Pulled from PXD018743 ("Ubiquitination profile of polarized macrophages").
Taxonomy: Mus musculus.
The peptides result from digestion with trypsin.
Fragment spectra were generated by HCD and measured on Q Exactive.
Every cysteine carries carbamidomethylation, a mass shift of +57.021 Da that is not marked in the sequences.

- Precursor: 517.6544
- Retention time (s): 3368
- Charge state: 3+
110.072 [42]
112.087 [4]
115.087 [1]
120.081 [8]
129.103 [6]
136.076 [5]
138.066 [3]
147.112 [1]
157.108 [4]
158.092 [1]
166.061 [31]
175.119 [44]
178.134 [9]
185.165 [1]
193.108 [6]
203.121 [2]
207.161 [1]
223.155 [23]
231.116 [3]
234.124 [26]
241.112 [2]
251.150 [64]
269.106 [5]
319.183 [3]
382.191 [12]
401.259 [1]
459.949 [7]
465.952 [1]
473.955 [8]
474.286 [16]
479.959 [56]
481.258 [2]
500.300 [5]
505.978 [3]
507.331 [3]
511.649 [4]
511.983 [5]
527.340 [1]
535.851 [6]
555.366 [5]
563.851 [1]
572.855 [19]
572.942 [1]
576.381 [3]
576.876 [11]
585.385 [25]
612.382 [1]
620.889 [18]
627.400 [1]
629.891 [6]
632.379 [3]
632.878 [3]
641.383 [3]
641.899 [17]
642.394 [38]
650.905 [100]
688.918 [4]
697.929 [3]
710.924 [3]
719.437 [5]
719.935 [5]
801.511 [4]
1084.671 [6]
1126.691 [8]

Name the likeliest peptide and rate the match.
1) LHMVLRPFLLRR, very strong

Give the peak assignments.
{"imm. H": 110.072, "imm. R-NH3": 112.087, "imm. F": 120.081, "y(1)-H2O+": 157.108, "y(1)-NH3+": 158.092, "y(1)+": 175.119, "internal MV-CO": 203.121, "a(2)+": 223.155, "internal MV": 231.116, "internal HM-CO": 241.112, "b(2)+": 251.150, "internal HM": 269.106, "b(3)+": 382.191, "y(6)++": 401.259, "y(11)+++": 479.959, "b(4)+": 481.258, "internal MVLR": 500.300, "prec-H2O+++": 511.649, "prec-NH3+++": 511.983, "y(8)-NH3++": 527.340, "y(8)++": 535.851, "y(9)-NH3++": 576.876, "y(9)++": 585.385, "internal PFLLR": 627.400, "y(10)-NH3++": 642.394, "y(10)++": 650.905, "b(11)++": 688.918, "y(11)-NH3++": 710.924, "y(11)++": 719.437, "y(11)++ M+1": 719.935, "y(6)+": 801.511}